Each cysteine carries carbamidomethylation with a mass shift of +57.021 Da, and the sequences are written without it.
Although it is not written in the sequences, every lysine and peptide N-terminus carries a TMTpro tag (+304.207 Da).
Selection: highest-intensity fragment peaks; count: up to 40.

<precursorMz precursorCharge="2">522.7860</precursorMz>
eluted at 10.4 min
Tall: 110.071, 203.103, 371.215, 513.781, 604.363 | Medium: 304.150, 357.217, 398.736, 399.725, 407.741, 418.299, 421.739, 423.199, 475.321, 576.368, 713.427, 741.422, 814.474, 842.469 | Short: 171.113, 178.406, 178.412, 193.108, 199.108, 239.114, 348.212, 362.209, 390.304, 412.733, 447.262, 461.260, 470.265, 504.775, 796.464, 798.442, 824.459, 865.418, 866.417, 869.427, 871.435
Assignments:
  110.071 imm. H
  171.113 internal TP-28
  199.108 internal TP
  203.103 y2
  239.114 internal HT
  304.150 y3
  362.209 b4-18(2+)
  371.215 b4(2+)
  390.304 a1
  412.733 b5-18(2+)
  418.299 b1
  421.739 b5(2+)
  423.199 y4-18
  461.260 b6-18(2+)
  470.265 b6(2+)
  475.321 b2
  513.781 prec-18(2+)
  576.368 a3
  604.363 b3
  713.427 a4
  741.422 b4
  814.474 a5
  824.459 b5-18
  842.469 b5
Potential peptides: {"IGEHTPS": "very high, 98%"}
Theoretical neutral mass: 1043.5572 Da
Error: +0.2 ppm
Intensity explained: 81%
Cleavages seen: 6 of 6
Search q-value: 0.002
Organism: Homo sapiens
Observed mass: 1043.557 Da
Termini: one end was not made by the enzyme

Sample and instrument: Taxon: Homo sapiens. Conditions of this sample: strain: HCT116; material: cell lysate; extract: soluble fraction after 48-58 °C heat gradient; multiplexed treatments: water control, O-acetyl-ADP-ribose, ADP-ribose, nicotinamide, NAD, AMP (1 mM each). The protein sample was treated with trypsin for digestion. The peptide ions were fragmented by HCD; the mass spectrometer was Orbitrap Fusion Lumos.